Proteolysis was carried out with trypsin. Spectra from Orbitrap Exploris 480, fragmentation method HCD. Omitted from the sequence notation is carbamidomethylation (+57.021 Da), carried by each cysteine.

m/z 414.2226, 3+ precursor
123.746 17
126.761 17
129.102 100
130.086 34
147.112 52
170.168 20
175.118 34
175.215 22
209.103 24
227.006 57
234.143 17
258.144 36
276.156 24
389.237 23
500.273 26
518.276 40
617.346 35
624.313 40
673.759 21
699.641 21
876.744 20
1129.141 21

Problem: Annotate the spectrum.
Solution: 147.112 y(1) | 276.156 y(2) | 389.237 y(3) | 518.276 y(4) | 617.346 y(5) | 624.313 b(6) | 129.102 y(1)-H2O | 130.086 y(1)-NH3 | 258.144 y(2)-H2O | 500.273 y(4)-H2O | 209.103 internal-HA

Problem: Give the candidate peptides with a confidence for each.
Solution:
  KHAGTEVELEK [99%]